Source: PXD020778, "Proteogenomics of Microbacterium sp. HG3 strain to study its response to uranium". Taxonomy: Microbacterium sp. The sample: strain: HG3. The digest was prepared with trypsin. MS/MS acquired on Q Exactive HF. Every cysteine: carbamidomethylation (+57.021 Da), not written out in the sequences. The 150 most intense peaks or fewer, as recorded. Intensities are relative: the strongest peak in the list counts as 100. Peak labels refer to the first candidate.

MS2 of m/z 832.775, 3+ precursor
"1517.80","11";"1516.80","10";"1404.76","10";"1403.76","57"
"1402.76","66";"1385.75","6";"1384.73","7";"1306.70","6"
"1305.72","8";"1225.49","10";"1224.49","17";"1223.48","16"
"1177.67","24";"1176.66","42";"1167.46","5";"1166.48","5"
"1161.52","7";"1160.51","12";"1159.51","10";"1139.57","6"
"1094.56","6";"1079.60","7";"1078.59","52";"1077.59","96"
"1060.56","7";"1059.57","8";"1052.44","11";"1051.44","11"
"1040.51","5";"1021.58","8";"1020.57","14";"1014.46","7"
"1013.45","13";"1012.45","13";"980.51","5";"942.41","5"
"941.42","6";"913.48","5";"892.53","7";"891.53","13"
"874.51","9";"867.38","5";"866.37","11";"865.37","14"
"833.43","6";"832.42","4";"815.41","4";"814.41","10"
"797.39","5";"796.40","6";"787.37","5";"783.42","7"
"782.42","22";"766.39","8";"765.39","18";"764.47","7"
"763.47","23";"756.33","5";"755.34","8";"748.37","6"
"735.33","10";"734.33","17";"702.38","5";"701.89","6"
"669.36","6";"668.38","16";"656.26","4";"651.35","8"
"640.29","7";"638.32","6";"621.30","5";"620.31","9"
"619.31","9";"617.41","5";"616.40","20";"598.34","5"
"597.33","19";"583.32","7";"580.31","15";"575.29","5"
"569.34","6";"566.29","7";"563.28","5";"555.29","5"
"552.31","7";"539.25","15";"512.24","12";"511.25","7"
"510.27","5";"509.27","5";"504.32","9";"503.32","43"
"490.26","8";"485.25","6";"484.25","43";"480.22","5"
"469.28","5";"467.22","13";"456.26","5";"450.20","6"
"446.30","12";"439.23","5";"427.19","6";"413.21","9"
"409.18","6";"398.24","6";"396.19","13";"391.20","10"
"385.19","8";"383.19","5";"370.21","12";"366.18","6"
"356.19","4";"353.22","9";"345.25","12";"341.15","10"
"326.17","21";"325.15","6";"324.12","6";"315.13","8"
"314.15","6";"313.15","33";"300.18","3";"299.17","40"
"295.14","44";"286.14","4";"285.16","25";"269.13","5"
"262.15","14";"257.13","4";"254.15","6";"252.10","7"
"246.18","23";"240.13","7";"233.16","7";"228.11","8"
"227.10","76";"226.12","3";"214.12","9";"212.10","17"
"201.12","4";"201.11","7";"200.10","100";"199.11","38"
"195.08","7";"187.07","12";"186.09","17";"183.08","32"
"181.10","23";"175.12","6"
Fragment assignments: 246.18 y2 | 345.25 y3 | 446.30 y4 | 503.32 y5 | 616.40 y6 | 763.47 y7 | 891.53 y8 | 1020.57 y9 | 1077.59 y10 | 1176.66 y11 | 1305.72 y12 | 1402.76 y13 | 701.89 y13++ | 1516.80 y14 | 200.10 b2 | 299.17 b3 | 413.21 b4 | 484.25 b5 | 597.33 b6 | 668.38 b7 | 782.42 b8 | 980.51 b10 | 1094.56 b11 | 874.51 y8-NH3 | 1059.57 y10-H2O | 183.08 b2-NH3 | 396.19 b4-NH3 | 467.22 b5-NH3 | 580.31 b6-NH3 | 651.35 b7-NH3 | 765.39 b8-NH3 | 456.26 a5 | 569.34 a6 | 181.10 int PT-H2O | 186.09 int NA | 187.07 int GE | 199.11 int PT | 201.12 int TV | 212.10 int NP | 214.12 int VN | 227.10 int PE | 285.16 int VNA | 286.14 int EVG | 295.14 int NPT-H2O | 313.15 int NPT | 315.13 int GEQ | 326.17 int PEV | 341.15 int NPE | 370.21 int NAIA | 383.19 int PEVG | 398.24 int VNAI | 427.19 int NPTN | 539.25 int PTNPE | 638.32 int PTNPEV | 640.29 int PEVGEQ | 201.11 b2 isotope | 228.11 int PE isotope | 300.18 b3 isotope | 314.15 int NPT isotope | 485.25 b5 isotope | 504.32 y5 isotope | 598.34 b6 isotope | 617.41 y6 isotope | 764.47 y7 isotope | 766.39 b8-NH3 isotope | 783.42 b8 isotope | 1021.58 y9 isotope | 1078.59 y10 isotope | 1079.60 y10 2nd isotope | 1177.67 y11 isotope | 1403.76 y13 isotope | 1404.76 y13 2nd isotope | 1517.80 y14 isotope
Match: AQVNAIANPTNPEVGEQFLGTVVK
Certainty: 99%
Molecular formula: C110H178N30O36
Backbone bonds with an ion: 20 of 23
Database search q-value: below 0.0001
Protein: Polyribonucleotide nucleotidyltransferase (pnp, A0A147F1T9)
Residues: 650-673
Observed mass: 2495.303 Da
Order not fixed by the main ion series: A1-Q2, P9-T10, V23-K24